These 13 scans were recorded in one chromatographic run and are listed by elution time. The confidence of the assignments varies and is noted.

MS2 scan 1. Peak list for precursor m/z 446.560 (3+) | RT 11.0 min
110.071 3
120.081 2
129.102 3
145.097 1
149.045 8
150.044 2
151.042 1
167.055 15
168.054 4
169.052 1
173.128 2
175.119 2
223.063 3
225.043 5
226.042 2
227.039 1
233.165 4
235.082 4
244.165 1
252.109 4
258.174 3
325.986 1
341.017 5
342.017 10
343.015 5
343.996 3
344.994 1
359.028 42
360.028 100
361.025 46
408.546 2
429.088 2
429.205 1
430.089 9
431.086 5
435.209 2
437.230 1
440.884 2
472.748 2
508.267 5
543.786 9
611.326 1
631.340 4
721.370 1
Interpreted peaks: 110.071 (immonium H); 175.119 (y1); 235.082 (b2-NH3); 252.109 (b2); 258.174 (y4 2+); 408.546 (y12 3+); 437.230 (y8 2+); 440.884 (parent-NH3 3+); 472.748 (y9 2+); 508.267 (y10 2+); 543.786 (y11 2+)
Rank 1: NHAAAGGEDALRR (90%)

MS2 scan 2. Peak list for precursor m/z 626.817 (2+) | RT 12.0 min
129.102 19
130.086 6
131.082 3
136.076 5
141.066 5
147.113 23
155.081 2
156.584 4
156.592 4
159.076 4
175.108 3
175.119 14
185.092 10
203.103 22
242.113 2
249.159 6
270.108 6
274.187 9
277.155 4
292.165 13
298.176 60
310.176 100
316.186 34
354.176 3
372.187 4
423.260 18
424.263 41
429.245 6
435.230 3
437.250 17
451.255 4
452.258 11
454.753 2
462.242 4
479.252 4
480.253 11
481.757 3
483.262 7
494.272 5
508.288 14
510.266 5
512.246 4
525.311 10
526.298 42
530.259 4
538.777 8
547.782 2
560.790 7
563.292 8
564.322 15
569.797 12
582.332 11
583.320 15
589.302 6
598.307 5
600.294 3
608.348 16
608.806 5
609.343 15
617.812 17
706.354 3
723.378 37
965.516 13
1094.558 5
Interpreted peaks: 131.082 (a2); 136.076 (immonium Y); 141.066 (b2-H2O); 159.076 (b2); 175.119 (y1); 270.108 (b3-H2O); 274.187 (y2); 437.250 (y3); 483.262 (y7 2+); 508.288 (y4); 512.246 (b4-H2O); 530.259 (b4); 538.777 (y8-H2O 2+); 547.782 (y8 2+); 589.302 (y9-H2O 2+); 598.307 (y9 2+); 617.812 (parent-H2O 2+); 706.354 (y6-NH3); 723.378 (y6); 965.516 (y7); 1094.558 (y8)
Rank 1: GTEK(gg)NTAYVR (99%)

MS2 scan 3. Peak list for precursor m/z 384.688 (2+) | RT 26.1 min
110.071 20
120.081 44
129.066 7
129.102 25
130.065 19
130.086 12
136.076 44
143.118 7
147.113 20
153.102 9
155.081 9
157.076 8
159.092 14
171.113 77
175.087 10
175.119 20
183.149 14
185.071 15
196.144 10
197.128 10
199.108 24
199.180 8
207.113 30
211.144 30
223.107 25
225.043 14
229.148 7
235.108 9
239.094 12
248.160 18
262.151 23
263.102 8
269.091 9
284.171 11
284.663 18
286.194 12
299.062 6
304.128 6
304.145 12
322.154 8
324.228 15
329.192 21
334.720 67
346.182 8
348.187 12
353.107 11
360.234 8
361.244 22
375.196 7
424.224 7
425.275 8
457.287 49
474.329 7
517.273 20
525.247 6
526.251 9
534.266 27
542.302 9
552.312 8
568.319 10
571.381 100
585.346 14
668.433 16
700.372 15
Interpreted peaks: 129.102 (y1-H2O); 130.086 (y1-NH3); 136.076 (immonium Y); 147.113 (y1); 159.092 (immonium W); 207.113 (a2); 235.108 (b2); 348.187 (y4); 534.266 (y5)
Rank 1: AYWGGSK (90%)
Probably mixed in: TPPIITK (2+), giving 199.108 (b2); 248.160 (y2); 361.244 (y3); 474.329 (y4); 571.381 (y5); 668.433 (y6)

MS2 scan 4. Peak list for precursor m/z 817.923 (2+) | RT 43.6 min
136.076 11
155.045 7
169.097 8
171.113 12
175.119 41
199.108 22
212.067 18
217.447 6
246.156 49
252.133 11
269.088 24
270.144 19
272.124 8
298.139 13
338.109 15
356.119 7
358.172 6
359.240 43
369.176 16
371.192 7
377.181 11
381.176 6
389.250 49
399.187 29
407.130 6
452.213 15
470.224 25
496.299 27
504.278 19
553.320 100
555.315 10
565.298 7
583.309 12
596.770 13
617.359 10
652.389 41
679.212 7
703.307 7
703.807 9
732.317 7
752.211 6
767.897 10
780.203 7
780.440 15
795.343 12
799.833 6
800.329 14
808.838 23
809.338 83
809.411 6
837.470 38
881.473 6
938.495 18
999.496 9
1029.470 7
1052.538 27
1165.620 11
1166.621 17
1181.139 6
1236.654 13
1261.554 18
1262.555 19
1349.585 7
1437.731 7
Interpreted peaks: 136.076 (immonium Y); 171.113 (a2); 199.108 (b2); 252.133 (b3-H2O); 270.144 (b3); 272.124 (internal AEA); 298.139 (internal PAE); 369.176 (internal PAEA); 371.192 (a4); 381.176 (b4-H2O); 389.250 (y2); 399.187 (b4); 452.213 (b5-H2O); 470.224 (b5); 504.278 (y3); 555.315 (a6); 565.298 (b6-H2O); 583.309 (b6); 617.359 (y4); 809.411 (parent-NH3 2+); 881.473 (y6); 938.495 (y7); 1052.538 (y8); 1165.620 (y9); 1236.654 (y10)
Rank 1: TPAEAINGTYIDK(gg)K (95%)

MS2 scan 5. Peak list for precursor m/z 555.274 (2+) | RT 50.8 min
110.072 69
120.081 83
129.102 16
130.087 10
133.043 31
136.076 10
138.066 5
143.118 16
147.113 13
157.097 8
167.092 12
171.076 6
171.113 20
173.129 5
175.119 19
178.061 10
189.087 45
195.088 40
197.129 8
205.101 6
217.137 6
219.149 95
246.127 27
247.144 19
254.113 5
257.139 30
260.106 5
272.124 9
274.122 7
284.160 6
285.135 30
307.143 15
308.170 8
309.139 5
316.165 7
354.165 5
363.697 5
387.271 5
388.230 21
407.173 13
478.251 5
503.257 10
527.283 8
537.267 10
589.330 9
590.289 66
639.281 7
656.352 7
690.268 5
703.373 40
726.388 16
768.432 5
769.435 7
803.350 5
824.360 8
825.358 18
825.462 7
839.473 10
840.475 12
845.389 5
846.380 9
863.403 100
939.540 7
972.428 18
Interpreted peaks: 120.081 (immonium F); 133.043 (immonium C(cam)); 175.119 (y1); 219.149 (a2); 246.127 (internal C(cam)L-CO); 247.144 (b2); 260.106 (internal VC(cam)); 274.122 (internal C(cam)L); 388.230 (y3); 407.173 (b3); 503.257 (y4); 590.289 (y5); 703.373 (y6); 845.389 (y7-H2O); 846.380 (y7-NH3); 863.403 (y7)
Rank 1: FVC(cam)LSDNVR (99%)

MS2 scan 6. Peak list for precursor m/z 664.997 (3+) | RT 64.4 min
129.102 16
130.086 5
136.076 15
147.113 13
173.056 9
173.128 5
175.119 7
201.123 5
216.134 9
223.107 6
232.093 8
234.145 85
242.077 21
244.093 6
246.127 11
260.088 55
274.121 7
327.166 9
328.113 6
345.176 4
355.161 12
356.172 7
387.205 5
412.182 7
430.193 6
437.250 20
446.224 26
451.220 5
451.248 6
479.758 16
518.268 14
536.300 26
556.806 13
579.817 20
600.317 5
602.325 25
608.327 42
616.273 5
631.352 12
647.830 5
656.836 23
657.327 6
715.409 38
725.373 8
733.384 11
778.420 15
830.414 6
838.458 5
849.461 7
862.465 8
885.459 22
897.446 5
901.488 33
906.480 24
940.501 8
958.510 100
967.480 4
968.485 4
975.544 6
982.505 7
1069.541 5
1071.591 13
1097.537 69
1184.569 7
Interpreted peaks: 129.102 (y1-H2O); 130.086 (y1-NH3); 136.076 (immonium Y); 147.113 (y1); 246.127 (a2); 274.121 (b2); 387.205 (b3); 600.317 (b5); 733.384 (y6); 967.480 (y8); 968.485 (y8 13C); 1097.537 (b10)
Rank 1: C(cam)ILVNPDDVAYGEASK(gg)K (90%)
Probably mixed in: DGSLGWLRPDSK (2+), giving 173.056 (b2); 234.145 (y2); 260.088 (b3); 430.193 (b5); 446.224 (y4); 602.325 (y5); 616.273 (b6); 715.409 (y6); 885.459 (b8); 901.488 (y7); 958.510 (y8); 982.505 (b9); 1071.591 (y9); 1184.569 (b11)

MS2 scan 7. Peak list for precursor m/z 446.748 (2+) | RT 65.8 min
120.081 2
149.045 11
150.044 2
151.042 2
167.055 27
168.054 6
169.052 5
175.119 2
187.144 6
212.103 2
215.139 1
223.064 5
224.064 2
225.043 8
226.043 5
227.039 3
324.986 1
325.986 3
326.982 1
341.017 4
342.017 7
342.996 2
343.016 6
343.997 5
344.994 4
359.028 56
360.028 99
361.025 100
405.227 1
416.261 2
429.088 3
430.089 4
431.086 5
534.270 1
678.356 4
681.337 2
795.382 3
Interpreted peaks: 120.081 (immonium F); 175.119 (y1); 187.144 (a2); 215.139 (b2); 416.261 (y3); 678.356 (y5)
Rank 1: TLFDLQR (80%)

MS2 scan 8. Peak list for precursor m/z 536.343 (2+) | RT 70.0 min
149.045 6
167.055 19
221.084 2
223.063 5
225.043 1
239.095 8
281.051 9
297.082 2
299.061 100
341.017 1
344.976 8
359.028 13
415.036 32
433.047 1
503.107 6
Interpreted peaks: no ion series assigned
Rank 1: LGQLLTTVVK (60%)

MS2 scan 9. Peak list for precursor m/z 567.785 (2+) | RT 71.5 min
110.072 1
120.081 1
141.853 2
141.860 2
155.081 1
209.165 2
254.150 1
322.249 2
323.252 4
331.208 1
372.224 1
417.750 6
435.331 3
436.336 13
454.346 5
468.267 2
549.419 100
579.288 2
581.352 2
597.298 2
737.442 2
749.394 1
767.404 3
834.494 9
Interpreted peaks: 120.081 (immonium F); 372.224 (y4)
Rank 1: GC(cam)FDIGLPAGK (60%)
Probably mixed in: HSATLSLGVPGVLHGVR (3+), giving 331.208 (y3); 468.267 (y4); 581.352 (y5); 597.298 (b6); 737.442 (y7); 767.404 (b8); 834.494 (y8)

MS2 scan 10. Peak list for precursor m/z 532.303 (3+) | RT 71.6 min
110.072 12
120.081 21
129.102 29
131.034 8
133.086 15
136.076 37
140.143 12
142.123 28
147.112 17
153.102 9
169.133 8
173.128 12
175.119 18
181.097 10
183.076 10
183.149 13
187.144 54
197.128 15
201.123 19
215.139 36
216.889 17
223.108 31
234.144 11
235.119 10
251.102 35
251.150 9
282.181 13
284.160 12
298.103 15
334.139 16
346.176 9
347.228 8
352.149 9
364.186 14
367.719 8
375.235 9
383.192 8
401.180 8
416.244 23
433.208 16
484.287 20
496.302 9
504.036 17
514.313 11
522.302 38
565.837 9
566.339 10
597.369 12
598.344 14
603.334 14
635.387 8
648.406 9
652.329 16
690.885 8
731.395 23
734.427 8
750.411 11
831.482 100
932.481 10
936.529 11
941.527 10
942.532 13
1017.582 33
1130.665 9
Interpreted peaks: 110.072 (immonium H); 129.102 (y1-H2O); 136.076 (immonium Y); 147.112 (y1); 187.144 (a2); 197.128 (b2-H2O); 215.139 (b2); 234.144 (y2); 284.160 (b3-H2O); 334.139 (internal TSY-H2O); 346.176 (internal SYL-H2O); 347.228 (y3); 352.149 (internal TSY); 364.186 (internal SYL); 367.719 (y6 2+); 416.244 (y7 2+); 484.287 (y4); 565.837 (y10 2+); 566.339 (y10 2+ 13C); 597.369 (y5); 598.344 (internal PHIHL); 690.885 (y12 2+); 734.427 (y6); 831.482 (y7); 1017.582 (y9); 1130.665 (y10)
Rank 1: ITSYLSVPHIHLSK (99%)

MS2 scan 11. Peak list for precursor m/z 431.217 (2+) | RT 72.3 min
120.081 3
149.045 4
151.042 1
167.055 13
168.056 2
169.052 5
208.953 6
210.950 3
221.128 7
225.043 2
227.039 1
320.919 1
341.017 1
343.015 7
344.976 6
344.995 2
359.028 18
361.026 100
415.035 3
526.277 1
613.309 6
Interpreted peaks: 120.081 (immonium F); 221.128 (a2); 526.277 (y4); 613.309 (y5)
Rank 1: TFSGFFR (90%)

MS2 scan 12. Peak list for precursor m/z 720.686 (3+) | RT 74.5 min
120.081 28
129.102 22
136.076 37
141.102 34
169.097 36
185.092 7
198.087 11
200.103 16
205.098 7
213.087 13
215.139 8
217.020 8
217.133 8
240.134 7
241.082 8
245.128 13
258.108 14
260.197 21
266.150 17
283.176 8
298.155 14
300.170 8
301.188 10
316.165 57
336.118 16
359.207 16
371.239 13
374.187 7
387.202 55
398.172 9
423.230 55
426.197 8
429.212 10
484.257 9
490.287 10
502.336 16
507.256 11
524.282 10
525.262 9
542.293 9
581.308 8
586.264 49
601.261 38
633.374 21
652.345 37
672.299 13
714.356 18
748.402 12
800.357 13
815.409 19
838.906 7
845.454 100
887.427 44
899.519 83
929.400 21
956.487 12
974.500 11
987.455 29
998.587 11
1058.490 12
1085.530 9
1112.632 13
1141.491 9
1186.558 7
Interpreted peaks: 120.081 (immonium F); 136.076 (immonium Y); 141.102 (a2); 169.097 (b2); 185.092 (internal PD-CO); 200.103 (internal AQ); 213.087 (internal PD); 217.133 (internal PF-CO); 245.128 (internal PF); 258.108 (internal QE); 260.197 (y2); 266.150 (internal APP); 298.155 (b3-H2O); 316.165 (b3); 336.118 (internal YGD); 359.207 (a4); 371.239 (internal K(gg)K); 374.187 (internal MK(gg)); 387.202 (b4); 423.230 (y6 2+); 426.197 (internal AQEP); 429.212 (internal PPAY); 484.257 (b5); 502.336 (y3); 581.308 (b6); 586.264 (internal PDMK(gg)); 601.261 (internal PPAYGD); 633.374 (y4); 652.345 (b7); 714.356 (internal PDMK(gg)K); 748.402 (y5); 815.409 (b8); 838.906 (y14 2+); 845.454 (y6); 887.427 (y15 2+); 956.487 (y7-H2O); 974.500 (y7); 987.455 (b10); 1058.490 (b11); 1085.530 (y8-NH3); 1186.558 (b12)
Rank 1: APFAPPAYGDAQEPDMK(gg)KL (90%); else APFAPPAYGDAQEPDMKK(gg)L (5%)
Probably mixed in: GTGLNVPAQITLEK (2+), giving 490.287 (y4); 542.293 (b6); 899.519 (y8); 998.587 (y9); 1112.632 (y10)

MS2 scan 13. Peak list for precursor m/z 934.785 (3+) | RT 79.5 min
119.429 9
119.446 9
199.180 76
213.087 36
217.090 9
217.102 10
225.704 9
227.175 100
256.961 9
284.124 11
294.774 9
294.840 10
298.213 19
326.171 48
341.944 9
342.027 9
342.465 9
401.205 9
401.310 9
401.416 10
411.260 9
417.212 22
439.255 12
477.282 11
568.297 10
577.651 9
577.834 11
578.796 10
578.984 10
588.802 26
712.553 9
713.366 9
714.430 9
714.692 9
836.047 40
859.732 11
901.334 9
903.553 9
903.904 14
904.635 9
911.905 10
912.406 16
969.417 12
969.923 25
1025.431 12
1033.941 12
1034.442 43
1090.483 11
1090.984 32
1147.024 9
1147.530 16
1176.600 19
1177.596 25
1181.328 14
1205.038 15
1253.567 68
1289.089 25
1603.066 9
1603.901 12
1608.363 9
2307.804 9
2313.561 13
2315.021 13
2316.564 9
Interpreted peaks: 199.180 (a2); 227.175 (b2); 284.124 (internal APD); 298.213 (b3); 326.171 (internal PDL); 439.255 (internal PDLL); 568.297 (internal PDLLE); 588.802 (y8 2+); 911.905 (y14 2+); 912.406 (y14 2+ 13C); 969.417 (y15 2+); 969.923 (y15 2+ 13C); 1025.431 (y16-NH3 2+); 1033.941 (y16 2+); 1090.483 (y17 2+); 1147.024 (y18 2+); 1147.530 (y18 2+ 13C); 1176.600 (y8); 1177.596 (y8 13C)
Rank 1: LLAPDLLEDGDEDETPEEKEFRK(gg) (45%); else LLAPDLLEDGDEDETPEEK(gg)EFRK (40%)

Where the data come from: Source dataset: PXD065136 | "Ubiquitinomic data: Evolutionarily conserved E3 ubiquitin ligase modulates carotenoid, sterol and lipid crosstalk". Species: Phaffia rhodozyma. Proteins were extracted from 12 h cultures in urea buffer, alkylated with iodoacetamide, digested with trypsin and desalted on C18. K-ε-GG peptides were enriched by antibody. Analysis used nanoLC C18 on a Q Exactive HF-X in positive mode, DDA top20 with HCD. Sample details: strain: CBS 6938; material: cells; time: 12 h culture; extract: K-ε-GG ubiquitin remnant peptide enrichment. Digestion protease: trypsin. Spectra from Q Exactive HF-X, fragmentation method HCD.